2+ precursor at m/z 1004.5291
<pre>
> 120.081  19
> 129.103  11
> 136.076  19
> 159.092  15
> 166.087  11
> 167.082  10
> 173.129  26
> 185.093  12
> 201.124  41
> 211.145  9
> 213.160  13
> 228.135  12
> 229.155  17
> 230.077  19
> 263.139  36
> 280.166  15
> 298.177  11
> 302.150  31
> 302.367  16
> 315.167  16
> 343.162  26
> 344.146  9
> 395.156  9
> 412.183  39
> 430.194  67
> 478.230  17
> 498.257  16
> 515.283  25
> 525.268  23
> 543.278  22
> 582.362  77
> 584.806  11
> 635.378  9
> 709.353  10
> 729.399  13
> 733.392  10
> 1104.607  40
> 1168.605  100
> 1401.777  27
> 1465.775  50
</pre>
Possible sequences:
#1 SINDLPSIPNEVM[Oxidation]PPQLK (prob. 0.90)
Modified residues: oxidation on M13; Monoisotopic mass: 2007.0347 Da; Precursor error: +4.5 ppm; Share of listed intensity explained: 75%; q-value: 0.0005; Measured neutral mass: 2007.044 Da; Specificity: one end was not made by the enzyme; Residues the ladder does not order: S1-I2, P6-I8, P9-V12, P14-K18
Peak assignments:
  1168.605 y10
  582.362 y5
  430.194 b4
  1465.775 y13
  201.124 b2
  1104.607 y10-64
  412.183 b4-18
  1401.777 y13-64
  173.129 a2
  343.162 int IND
  515.283 a5
  525.268 b5-18
  543.278 b5
  230.077 int ND
  315.167 b3
  280.166 int LPS-18
  729.399 y6
  228.135 int IN
  185.093 int PS
  584.806 y10(2+)
  298.177 int LPS
  129.103 y1-18
  709.353 b7-18
  167.082 int PS-18
  733.392 y13(2+)
  211.145 int LP

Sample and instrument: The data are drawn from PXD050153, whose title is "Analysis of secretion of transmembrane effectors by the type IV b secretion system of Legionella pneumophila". Sample species: Legionella pneumophila. The digestion used trypsin. Note that the data were acquired on Q Exactive with HCD fragmentation.